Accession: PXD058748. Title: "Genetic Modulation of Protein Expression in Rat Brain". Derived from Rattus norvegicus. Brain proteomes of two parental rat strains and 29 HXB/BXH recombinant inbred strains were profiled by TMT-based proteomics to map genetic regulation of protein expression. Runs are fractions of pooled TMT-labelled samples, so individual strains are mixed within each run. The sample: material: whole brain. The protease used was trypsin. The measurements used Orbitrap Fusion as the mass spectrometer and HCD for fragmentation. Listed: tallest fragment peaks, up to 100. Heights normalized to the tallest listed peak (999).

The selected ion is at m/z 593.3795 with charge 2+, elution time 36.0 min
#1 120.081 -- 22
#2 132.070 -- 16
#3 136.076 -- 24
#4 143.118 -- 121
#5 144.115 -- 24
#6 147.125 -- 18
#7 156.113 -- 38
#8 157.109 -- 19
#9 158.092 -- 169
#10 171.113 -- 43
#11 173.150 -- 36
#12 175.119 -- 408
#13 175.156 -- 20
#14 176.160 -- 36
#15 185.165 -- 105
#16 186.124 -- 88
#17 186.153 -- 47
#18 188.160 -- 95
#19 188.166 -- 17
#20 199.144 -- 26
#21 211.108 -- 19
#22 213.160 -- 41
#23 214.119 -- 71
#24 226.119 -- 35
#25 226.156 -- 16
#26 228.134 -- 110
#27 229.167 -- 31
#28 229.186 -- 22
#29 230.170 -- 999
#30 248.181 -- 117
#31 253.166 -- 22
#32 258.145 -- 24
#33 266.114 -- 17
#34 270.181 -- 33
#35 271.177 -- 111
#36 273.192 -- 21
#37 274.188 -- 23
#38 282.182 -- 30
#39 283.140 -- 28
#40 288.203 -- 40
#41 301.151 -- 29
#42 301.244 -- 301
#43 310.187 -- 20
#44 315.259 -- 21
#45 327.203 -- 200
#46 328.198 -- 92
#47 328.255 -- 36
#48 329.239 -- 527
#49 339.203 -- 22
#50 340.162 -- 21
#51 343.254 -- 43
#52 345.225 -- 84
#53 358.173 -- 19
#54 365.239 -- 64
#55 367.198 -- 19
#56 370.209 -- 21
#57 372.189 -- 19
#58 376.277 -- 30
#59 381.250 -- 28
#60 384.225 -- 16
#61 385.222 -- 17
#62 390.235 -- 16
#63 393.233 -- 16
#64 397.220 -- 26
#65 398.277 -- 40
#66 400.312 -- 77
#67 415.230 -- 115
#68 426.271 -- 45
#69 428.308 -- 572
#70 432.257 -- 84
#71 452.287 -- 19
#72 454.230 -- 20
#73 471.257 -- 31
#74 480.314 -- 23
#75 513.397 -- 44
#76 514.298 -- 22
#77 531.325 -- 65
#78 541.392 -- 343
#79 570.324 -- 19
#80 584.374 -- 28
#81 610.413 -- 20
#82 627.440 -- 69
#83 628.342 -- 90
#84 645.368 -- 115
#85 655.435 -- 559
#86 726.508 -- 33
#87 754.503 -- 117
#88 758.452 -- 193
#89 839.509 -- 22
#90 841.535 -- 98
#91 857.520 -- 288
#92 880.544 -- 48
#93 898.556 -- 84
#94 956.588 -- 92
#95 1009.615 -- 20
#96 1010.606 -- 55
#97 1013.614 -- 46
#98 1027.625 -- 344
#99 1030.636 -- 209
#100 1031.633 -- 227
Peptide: [+229.1629]-VVINVSGLR
Match probability: 99%
Runners-up: none close
Formula: C50[13C]4H97N14[15N]O14
Error: +0.0 ppm
Matched intensity: 74%
From protein: Potassium voltage-gated channel subfamily A member 4 (Kcna4, P15385)
Position in protein: 180-188
Species: Rattus norvegicus
Order taken from the database: none
Identified fragments: 143.118: internal-GL-CO, 157.109: y1-H2O, 158.092: y1-NH3, 171.113: internal-GL, 175.119: y1, 185.165: internal-VI-CO, 186.124: internal-NV-CO, 213.160: internal-VI, 214.119: internal-NV, 228.134: internal-IN, 230.170: whole tag, 258.145: internal-SGL, 271.177: y2-NH3, 283.140: internal-NVS-H2O, 288.203: y2, 301.151: internal-NVS, 301.244: a1, 327.203: internal-VIN, 328.198: y3-NH3, 329.239: b1, 345.225: y3, 358.173: internal-NVSG, 400.312: a2, 415.230: y4-NH3, 426.271: internal-VINV, 428.308: b2, 432.257: y4, 513.397: a3, 514.298: y5-NH3, 531.325: y5, 541.392: b3, 584.374: prec-H2O++, 627.440: a4, 628.342: y6-NH3, 645.368: y6, 655.435: b4, 726.508: a5, 754.503: b5, 758.452: y7, 839.509: y8-H2O, 841.535: b6, 857.520: y8, 880.544: b7-H2O, 898.556: b7